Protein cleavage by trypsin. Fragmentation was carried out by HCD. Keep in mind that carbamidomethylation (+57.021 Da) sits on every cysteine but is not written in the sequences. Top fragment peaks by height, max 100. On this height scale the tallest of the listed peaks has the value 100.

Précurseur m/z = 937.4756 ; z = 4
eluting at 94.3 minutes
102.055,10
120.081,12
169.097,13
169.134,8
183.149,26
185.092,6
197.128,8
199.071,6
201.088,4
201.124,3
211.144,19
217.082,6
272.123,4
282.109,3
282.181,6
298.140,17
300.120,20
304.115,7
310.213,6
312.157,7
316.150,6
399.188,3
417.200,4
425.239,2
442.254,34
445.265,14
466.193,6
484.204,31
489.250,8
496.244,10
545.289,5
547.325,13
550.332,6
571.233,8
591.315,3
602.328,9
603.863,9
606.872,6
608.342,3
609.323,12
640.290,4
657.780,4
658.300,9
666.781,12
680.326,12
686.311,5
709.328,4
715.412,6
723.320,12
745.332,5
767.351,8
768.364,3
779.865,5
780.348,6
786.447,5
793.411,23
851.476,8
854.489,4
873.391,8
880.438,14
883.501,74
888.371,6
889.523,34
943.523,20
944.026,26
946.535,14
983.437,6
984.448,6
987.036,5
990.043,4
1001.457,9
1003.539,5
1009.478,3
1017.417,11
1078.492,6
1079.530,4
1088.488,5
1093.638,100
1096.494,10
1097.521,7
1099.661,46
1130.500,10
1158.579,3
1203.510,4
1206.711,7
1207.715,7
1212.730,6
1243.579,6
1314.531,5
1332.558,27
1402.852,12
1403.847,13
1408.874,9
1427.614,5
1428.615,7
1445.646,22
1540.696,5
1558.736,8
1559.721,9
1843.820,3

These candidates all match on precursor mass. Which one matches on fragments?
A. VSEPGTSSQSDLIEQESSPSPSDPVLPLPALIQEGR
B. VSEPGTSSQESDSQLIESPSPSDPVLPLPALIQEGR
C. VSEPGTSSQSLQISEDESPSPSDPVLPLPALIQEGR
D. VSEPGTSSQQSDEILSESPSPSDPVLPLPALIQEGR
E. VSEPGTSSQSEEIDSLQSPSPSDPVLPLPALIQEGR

D, VSEPGTSSQQSDEILSESPSPSDPVLPLPALIQEGR. Totals of matched b and y ions: 19 for A, 18 for B, 18 for C, 24 for D and 18 for E.

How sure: 0.99
Annotated peaks: 102.055 is imm(E), 169.097 is b2-H2O, 169.134 is int PV-CO, 183.149 is int LP-CO, 185.092 is int SP, 197.128 is int PV, 199.071 is int SE-H2O, 201.124 is int LS, 211.144 is int LP, 217.082 is int SE, 272.123 is int SPS, 282.109 is int PSD-H2O, 282.181 is int LPA, 298.140 is b3-H2O, 300.120 is int PSD, 304.115 is int SES, 310.213 is int PVL, 312.157 is int DPV, 316.150 is b3, 399.188 is int SDPV, 417.200 is int LSES, 425.239 is int DPVL, 442.254 is y8^2, 484.204 is int PSPSD, 489.250 is y4, 496.244 is int PSDPV, 547.325 is y10^2, 602.328 is y5, 603.863 is y11^2, 609.323 is int PSDPVL, 640.290 is b7-H2O, 658.300 is b7, 715.412 is y6, 745.332 is b8, 786.447 is y7, 851.476 is y16^2, 873.391 is b9, 883.501 is y8, 943.523 is y18^2, 944.026 is y18^2 iso1, 983.437 is b10-H2O, 984.448 is b10-H2O iso1, 987.036 is y19^2, 1001.457 is b10, 1088.488 is b11, 1093.638 is y10, 1203.510 is b12, 1206.711 is y11, 1207.715 is y11 iso1, 1314.531 is b13-H2O, 1332.558 is b13, 1402.852 is y13, 1403.847 is y13 iso1, 1427.614 is b14-H2O, 1428.615 is b14-NH3, 1445.646 is b14, 1540.696 is b15-H2O, 1558.736 is b15, 1843.820 is b18-H2O